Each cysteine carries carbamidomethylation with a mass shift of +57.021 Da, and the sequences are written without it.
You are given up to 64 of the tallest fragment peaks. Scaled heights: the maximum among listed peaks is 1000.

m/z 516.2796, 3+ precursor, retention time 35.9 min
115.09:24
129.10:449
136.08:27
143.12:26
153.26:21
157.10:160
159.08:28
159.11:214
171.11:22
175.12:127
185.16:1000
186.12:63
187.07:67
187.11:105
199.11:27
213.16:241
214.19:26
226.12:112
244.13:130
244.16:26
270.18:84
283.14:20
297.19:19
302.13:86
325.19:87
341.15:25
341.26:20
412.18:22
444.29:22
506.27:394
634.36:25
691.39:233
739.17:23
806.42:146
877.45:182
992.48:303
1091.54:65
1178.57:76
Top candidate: LVGVSVDADGKPAYR
Confidence: 0.99
Next best: none
Modified residues: none
Intensity explained: 92%
Bond coverage: 11 of 14
Neutral mass: 1545.817 Da
Fragment assignments:
ion	m/z
y1 +R	175.12
y4 +PAY	506.27
y5 +K	634.36
y6 +G	691.39
y7 +D	806.42
y8 +A	877.45
y9 +D	992.48
y10 +V	1091.54
y11 +S	1178.57
b2 +LV	213.16
b3 +G	270.18
a2	185.16
int(VG-CO)	129.10
int(VG)	157.10
int(DA-CO)	159.08
int(VS-CO)	159.11
int(GK)	186.12
int(DA)	187.07
int(VS)	187.11
int(GVS-H2O)	226.12
int(GVS)	244.13
int(KPA)	297.19
int(SVD)	302.13
imm Y	136.08

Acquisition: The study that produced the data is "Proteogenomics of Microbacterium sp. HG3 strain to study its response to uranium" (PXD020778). Organism of origin: Microbacterium sp. Sample conditions: strain: HG3. Cleavage enzyme: trypsin. The peptides were measured on Q Exactive HF.